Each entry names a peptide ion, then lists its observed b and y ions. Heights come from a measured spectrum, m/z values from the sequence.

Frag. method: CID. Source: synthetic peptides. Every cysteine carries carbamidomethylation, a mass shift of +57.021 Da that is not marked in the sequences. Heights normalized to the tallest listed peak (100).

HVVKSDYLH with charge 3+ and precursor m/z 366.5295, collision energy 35
156.077	71.0 y1
216.616	2.0 y3 2+
232.653	8.0 b4 2+
237.135	55.0 b2
269.161	13.0 y2
276.169	21.0 b5 2+
317.645	57.0 y5 2+
333.682	38.0 b6 2+
336.203	32.0 b3
381.693	12.0 y6 2+
415.214	10.0 b7 2+
431.227	48.0 y7 2+
432.224	55.0 y3
464.298	37.0 b4
471.756	37.0 b8 2+
480.761	100.0 y8 2+
547.251	25.0 y4
551.330	3.0 b5
634.283	35.0 y5
666.357	5.0 b6
762.378	5.0 y6
829.420	2.0 b7

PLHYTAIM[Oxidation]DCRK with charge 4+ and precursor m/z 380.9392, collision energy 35
147.113	3.2 y1
174.605	7.4 b3 2+
211.144	2.1 b2
232.126	100.0 y3 2+
256.137	5.3 b4 2+
280.135	1.1 y6 3+
303.214	3.2 y2
306.661	14.9 b5 2+
337.497	2.1 y8 3+
342.179	4.3 b6 2+
348.203	34.0 b3
363.157	10.6 y5 2+
391.851	9.6 y9 3+
398.721	6.4 b7 2+
419.699	19.2 y6 2+
437.538	9.6 y10 3+
455.218	79.8 y7 2+
458.881	8.5 b11 3+
463.245	11.7 y3
472.239	4.3 b8 2+
475.232	34.0 y11 3+
505.742	55.3 y8 2+
511.266	9.6 b4
529.752	10.6 b9 2+
578.271	10.6 y4
587.273	18.1 y9 2+
612.314	2.1 b5
683.351	6.4 b6
725.307	2.1 y5
796.435	3.2 b7

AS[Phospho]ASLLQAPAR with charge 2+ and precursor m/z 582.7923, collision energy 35
175.119	3.0 y1
239.043	1.0 b2
246.156	2.0 y2
271.656	1.0 y5 2+
310.080	2.0 b3
343.209	67.0 y3
397.112	6.0 b4
414.246	100.0 y4
463.775	5.0 y9 2+
510.196	5.0 b5
542.305	85.0 y5
547.274	4.0 y10 2+
623.280	2.0 b6
655.389	59.0 y6
751.339	22.0 b7
768.473	16.0 y7
822.376	11.0 b8
855.505	11.0 y8
926.542	5.0 y9
990.466	5.0 b10